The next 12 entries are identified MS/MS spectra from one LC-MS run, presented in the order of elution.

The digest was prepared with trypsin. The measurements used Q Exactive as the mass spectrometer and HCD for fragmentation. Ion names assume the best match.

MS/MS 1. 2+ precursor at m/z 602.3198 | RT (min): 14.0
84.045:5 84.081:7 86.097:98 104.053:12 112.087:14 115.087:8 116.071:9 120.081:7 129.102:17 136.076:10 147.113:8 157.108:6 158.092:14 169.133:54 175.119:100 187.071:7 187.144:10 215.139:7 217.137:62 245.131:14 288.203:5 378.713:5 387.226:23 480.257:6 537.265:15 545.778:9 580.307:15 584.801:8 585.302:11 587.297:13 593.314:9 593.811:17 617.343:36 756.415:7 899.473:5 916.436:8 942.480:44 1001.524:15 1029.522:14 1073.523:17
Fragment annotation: immonium E-H2O = 84.045 | immonium L/I = 86.097 | immonium M = 104.053 | immonium R-NH3 = 112.087 | y1-H2O = 157.108 | y1-NH3 = 158.092 | y1 = 175.119 | int. GE = 187.071 | int. TI-CO = 187.144 | int. TI = 215.139 | a2 = 217.137 | b2 = 245.131 | y2 = 288.203 | y6-NH3 2+ = 378.713 | y6 2+ = 387.226 | y8 2+ = 480.257 | y9-NH3 2+ = 537.265 | y9 2+ = 545.778 | b5 = 587.297 | precursor-H2O 2+ = 593.314 | precursor-NH3 2+ = 593.811 | y5 = 617.343 | y6-NH3 = 756.415 | b8 = 916.436 | y8-NH3 = 942.480 | a9 = 1001.524 | b9 = 1029.522 | y9-NH3 = 1073.523
Assignment: IMGERPMTIR (prob. 0.99)
Share of listed intensity explained: 79%

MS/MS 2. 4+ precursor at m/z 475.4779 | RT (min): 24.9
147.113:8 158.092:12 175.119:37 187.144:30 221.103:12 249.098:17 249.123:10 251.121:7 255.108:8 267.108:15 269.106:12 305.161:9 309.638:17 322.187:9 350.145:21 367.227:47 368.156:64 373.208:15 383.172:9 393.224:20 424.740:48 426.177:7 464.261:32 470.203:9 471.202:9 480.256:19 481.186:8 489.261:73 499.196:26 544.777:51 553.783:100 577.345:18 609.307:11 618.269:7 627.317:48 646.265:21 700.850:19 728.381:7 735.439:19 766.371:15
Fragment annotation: y1-NH3 = 158.092 | y1 = 175.119 | int. EH-H2O = 249.098 | int. EH = 267.108 | int. HM = 269.106 | y2-NH3 = 305.161 | y2 = 322.187 | b3-H2O = 350.145 | y6 2+ = 367.227 | b3 = 368.156 | y3 = 393.224 | y7 2+ = 424.740 | y4 = 464.261 | a4 = 471.202 | y8-H2O 2+ = 480.256 | b4-H2O = 481.186 | y8 2+ = 489.261 | b4 = 499.196 | y9-H2O 2+ = 544.777 | y9 2+ = 553.783 | y5 = 577.345 | a5 = 618.269 | y10 2+ = 627.317 | b5 = 646.265 | y11 2+ = 700.850 | y12 2+ = 766.371
Assignment: TEHMFFEEDRIAAFR (prob. 0.99)
Share of listed intensity explained: 82%

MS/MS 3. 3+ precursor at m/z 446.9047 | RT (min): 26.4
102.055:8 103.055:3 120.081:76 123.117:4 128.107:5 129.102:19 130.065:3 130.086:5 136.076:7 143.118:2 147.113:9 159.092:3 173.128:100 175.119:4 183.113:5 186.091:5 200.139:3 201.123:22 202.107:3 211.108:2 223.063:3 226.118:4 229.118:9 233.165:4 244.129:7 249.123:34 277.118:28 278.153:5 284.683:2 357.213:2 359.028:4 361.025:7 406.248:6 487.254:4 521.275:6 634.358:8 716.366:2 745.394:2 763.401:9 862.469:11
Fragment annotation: immonium E = 102.055 | immonium F = 120.081 | y1-H2O = 129.102 | y1-NH3 = 130.086 | y1 = 147.113 | a2 = 173.128 | b2-H2O = 183.113 | b2 = 201.123 | int. EV-H2O = 211.108 | int. EV = 229.118 | int. DK = 244.129 | int. FE-CO = 249.123 | int. FE = 277.118 | y2 = 278.153 | int. IDK = 357.213 | y3 = 406.248 | y8-H2O 2+ = 487.254 | y4 = 521.275 | y5 = 634.358 | y6-H2O = 745.394 | y6 = 763.401 | y7 = 862.469
Assignment: SLFEVEIDKMK (prob. 0.99)
Share of listed intensity explained: 85%

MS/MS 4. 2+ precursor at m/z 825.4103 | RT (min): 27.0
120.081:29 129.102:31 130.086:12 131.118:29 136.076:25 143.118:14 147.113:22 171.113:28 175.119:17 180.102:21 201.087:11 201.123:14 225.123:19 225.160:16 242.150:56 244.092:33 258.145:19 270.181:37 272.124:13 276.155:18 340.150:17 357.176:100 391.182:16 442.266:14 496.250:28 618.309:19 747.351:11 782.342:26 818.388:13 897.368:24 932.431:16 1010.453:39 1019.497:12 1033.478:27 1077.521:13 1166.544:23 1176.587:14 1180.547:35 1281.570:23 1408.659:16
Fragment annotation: immonium Y = 136.076 | a2 = 143.118 | b2 = 171.113 | y1 = 175.119 | b3 = 270.181 | int. VDG = 272.124 | y4 = 496.250 | y7 = 782.342 | y8 = 897.368 | y9 = 1010.453 | y11 = 1166.544 | y12 = 1281.570
Assignment: GLVVDGVIDNGDGTYR (prob. 0.99)
Share of listed intensity explained: 31%

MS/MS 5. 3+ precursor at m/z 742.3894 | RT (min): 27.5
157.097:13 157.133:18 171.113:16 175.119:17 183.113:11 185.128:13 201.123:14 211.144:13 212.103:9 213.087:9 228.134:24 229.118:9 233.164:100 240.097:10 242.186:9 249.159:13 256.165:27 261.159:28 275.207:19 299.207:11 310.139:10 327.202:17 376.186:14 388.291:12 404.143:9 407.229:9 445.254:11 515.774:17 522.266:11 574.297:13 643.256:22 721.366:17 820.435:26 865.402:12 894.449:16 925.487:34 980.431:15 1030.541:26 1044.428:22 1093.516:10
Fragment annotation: a2 = 233.164 | b2 = 261.159 | y2 = 275.207 | int. DPP = 310.139 | b3 = 376.186 | y3 = 388.291 | int. PPLH = 445.254 | y9 2+ = 515.774 | int. PPLHE = 574.297 | int. PTEEAD = 643.256 | int. PPLHEF = 721.366 | b7 = 820.435 | y16 2+ = 925.487 | y9 = 1030.541
Assignment: FLDPPLHEFVPTEEADIKK (prob. 0.90)
Share of listed intensity explained: 50%

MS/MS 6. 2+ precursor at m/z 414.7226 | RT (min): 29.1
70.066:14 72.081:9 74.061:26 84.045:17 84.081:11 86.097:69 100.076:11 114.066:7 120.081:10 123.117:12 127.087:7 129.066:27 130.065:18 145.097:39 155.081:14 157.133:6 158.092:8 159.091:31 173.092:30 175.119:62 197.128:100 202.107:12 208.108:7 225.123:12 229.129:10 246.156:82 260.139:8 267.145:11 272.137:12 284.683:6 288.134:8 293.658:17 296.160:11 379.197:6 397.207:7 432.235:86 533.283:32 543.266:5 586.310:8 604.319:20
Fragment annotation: immonium T = 74.061 | a1 = 84.045 | immonium L/I = 86.097 | int. AT-CO = 145.097 | int. AT-H2O = 155.081 | y1-NH3 = 158.092 | immonium W = 159.091 | int. AT = 173.092 | y1 = 175.119 | a2 = 197.128 | b2 = 225.123 | y2-NH3 = 229.129 | y2 = 246.156 | int. TW-CO = 260.139 | y4 2+ = 267.145 | int. TW = 288.134 | y5-H2O 2+ = 293.658 | b3 = 296.160 | b4-H2O = 379.197 | b4 = 397.207 | y3 = 432.235 | y4 = 533.283 | y5-H2O = 586.310 | y5 = 604.319
Assignment: [Gln->pyro-Glu]-QIATWAR (prob. 0.99)
Share of listed intensity explained: 80%

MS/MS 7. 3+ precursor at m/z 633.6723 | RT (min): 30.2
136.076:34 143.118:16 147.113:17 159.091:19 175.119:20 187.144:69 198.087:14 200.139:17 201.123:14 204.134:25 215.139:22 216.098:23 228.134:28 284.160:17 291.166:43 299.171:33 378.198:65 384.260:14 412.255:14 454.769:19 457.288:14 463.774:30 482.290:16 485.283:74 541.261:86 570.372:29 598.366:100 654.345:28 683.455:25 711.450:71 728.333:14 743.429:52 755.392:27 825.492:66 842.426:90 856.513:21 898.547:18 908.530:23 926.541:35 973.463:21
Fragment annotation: immonium Y = 136.076 | y1 = 147.113 | int. TI-CO = 187.144 | int. NT-H2O = 198.087 | int. LN-CO = 200.139 | y2 = 204.134 | int. TI = 215.139 | int. NT = 216.098 | int. LN = 228.134 | y3 = 291.166 | y4 = 378.198 | b8-H2O 2+ = 454.769 | a4 = 457.288 | b8 2+ = 463.774 | b4 = 485.283 | y5 = 541.261 | a5 = 570.372 | b5 = 598.366 | y6 = 654.345 | a6 = 683.455 | b6 = 711.450 | y7 = 755.392 | b7 = 825.492 | y8 = 842.426 | a8 = 898.547 | b8-H2O = 908.530 | b8 = 926.541 | y9 = 973.463
Assignment: RLNTILNTMSTIYSSGK (prob. 0.99)
Share of listed intensity explained: 82%

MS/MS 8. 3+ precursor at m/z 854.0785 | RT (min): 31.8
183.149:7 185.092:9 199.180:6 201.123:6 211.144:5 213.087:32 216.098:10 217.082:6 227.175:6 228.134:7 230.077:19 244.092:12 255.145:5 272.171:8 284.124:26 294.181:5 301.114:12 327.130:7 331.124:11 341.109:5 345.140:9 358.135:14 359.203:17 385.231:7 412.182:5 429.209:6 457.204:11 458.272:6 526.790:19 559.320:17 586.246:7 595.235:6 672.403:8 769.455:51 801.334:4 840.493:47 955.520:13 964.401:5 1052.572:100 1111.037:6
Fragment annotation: int. LP-CO = 183.149 | int. SP = 185.092 | int. TV = 201.123 | int. LP = 211.144 | int. PD = 213.087 | int. SQ = 216.098 | int. ES = 217.082 | int. AGV = 228.134 | b2 = 230.077 | int. DQ = 244.092 | y2-NH3 = 255.145 | y2 = 272.171 | int. PDA = 284.124 | b3 = 301.114 | int. ESQ-H2O = 327.130 | b4-NH3 = 341.109 | int. ESQ = 345.140 | b4 = 358.135 | y3 = 359.203 | y7 2+ = 385.231 | a5 = 429.209 | b5 = 457.204 | y4 = 458.272 | y10 2+ = 526.790 | y5 = 559.320 | b6 = 586.246 | y6 = 672.403 | y7 = 769.455 | b8 = 801.334 | y8 = 840.493 | y9 = 955.520 | b9 = 964.401 | y10 = 1052.572
Assignment: NDAGVESQYSTDQLPDAPLTVSPR (prob. 0.99)
Share of listed intensity explained: 92%

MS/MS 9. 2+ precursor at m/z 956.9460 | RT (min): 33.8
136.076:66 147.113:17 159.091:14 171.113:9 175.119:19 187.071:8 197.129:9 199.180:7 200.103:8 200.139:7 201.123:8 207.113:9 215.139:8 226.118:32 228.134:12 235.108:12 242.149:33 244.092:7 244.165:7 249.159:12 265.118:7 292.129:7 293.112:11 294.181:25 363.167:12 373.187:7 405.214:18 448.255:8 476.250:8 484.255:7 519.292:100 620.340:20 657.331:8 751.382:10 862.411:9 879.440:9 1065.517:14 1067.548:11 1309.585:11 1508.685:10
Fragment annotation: immonium Y = 136.076 | y1 = 147.113 | immonium W = 159.091 | int. GI = 171.113 | int. AQ = 200.103 | int. YA-CO = 207.113 | int. PQ = 226.118 | int. YA = 235.108 | b3 = 242.149 | int. QD = 244.092 | y2 = 294.181 | int. YAQ = 363.167 | int. PQF = 373.187 | b4 = 405.214 | a5 = 448.255 | b5 = 476.250 | y4 = 519.292 | y5 = 620.340 | y6 = 751.382 | y7-NH3 = 862.411 | y7 = 879.440 | y8 = 1065.517 | y10 = 1309.585 | y12 = 1508.685
Assignment: AGIYAQDEWQMTPQFK (prob. 0.99)
Share of listed intensity explained: 76%

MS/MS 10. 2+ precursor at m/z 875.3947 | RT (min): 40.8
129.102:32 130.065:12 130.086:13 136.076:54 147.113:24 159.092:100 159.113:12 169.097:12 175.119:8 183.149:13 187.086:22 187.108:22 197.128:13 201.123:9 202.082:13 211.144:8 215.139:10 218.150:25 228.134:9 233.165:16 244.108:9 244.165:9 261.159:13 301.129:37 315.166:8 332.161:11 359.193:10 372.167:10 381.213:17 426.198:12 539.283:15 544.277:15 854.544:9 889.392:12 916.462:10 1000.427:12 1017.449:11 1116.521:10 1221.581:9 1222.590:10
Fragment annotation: y1-H2O = 129.102 | y1-NH3 = 130.086 | immonium Y = 136.076 | y1 = 147.113 | immonium W = 159.092 | y2-NH3 = 201.123 | y2 = 218.150 | int. VQ = 228.134 | int. GW = 244.108 | b3 = 301.129 | b4 = 372.167 | y3 = 381.213 | y4 = 544.277 | y7 = 889.392 | y8-NH3 = 1000.427 | y8 = 1017.449 | y9 = 1116.521
Assignment: GGWADFVQETDYYAK (prob. 0.99)
Share of listed intensity explained: 59%

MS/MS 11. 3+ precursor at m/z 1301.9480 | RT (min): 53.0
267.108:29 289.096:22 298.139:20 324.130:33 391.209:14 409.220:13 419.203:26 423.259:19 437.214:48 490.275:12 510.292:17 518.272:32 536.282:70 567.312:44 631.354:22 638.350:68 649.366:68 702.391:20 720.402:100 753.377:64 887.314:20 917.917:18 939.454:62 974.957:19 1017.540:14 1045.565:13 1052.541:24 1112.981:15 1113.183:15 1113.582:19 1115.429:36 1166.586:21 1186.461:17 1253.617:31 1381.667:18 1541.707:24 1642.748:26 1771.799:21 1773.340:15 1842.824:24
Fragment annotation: b2 = 267.108 | int. C[Carbamidomethyl]Q = 289.096 | int. APE = 298.139 | b3 = 324.130 | a4 = 409.220 | b4-H2O = 419.203 | y3 = 423.259 | b4 = 437.214 | y4 = 510.292 | b5-H2O = 518.272 | b5 = 536.282 | y5 = 567.312 | b6-H2O = 631.354 | y6 = 638.350 | b6 = 649.366 | b7-H2O = 702.391 | b7 = 720.402 | y7 = 753.377 | b17 2+ = 917.917 | y8 = 939.454 | b10 = 1017.540 | y9 = 1052.541 | y10 = 1166.586 | y11 = 1253.617 | y12 = 1381.667 | y13 = 1541.707 | y14 = 1642.748 | y15 = 1771.799 | y16 = 1842.824
Assignment: EHGLVIAPEAC[Carbamidomethyl]QGEDLDLLAETC[Carbamidomethyl]QSNLWDAGSYLK selected as M+1 (prob. 0.90)
Share of listed intensity explained: 84%

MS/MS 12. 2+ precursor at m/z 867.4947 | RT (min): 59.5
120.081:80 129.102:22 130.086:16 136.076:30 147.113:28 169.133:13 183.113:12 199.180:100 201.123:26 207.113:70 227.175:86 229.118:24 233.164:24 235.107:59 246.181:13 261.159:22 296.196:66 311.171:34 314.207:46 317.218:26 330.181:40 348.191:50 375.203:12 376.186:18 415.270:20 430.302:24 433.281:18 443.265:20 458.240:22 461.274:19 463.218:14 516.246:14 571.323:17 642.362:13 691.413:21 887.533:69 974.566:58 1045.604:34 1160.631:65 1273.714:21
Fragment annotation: immonium F = 120.081 | y1-H2O = 129.102 | y1-NH3 = 130.086 | y1 = 147.113 | int. LS-H2O = 183.113 | a2 = 199.180 | int. LS = 201.123 | int. SF-CO = 207.113 | b2 = 227.175 | int. LD = 229.118 | int. FL-CO = 233.164 | int. SF = 235.107 | y2 = 246.181 | int. FL = 261.159 | b3-H2O = 296.196 | int. PVN = 311.171 | b3 = 314.207 | y3 = 317.218 | int. LSF-H2O = 330.181 | int. LSF = 348.191 | int. NFL = 375.203 | int. FLD = 376.186 | y4 = 430.302 | a4 = 433.281 | b4-H2O = 443.265 | int. PVNF = 458.240 | b4 = 461.274 | int. SFLD = 463.218 | int. PVNFL = 571.323 | int. PVNFLA = 642.362 | y6 = 691.413 | y8 = 887.533 | y9 = 974.566 | y10 = 1045.604 | y11 = 1160.631 | y12 = 1273.714
Assignment: LLSFLDASPVNFLAVK (prob. 0.99)
Share of listed intensity explained: 94%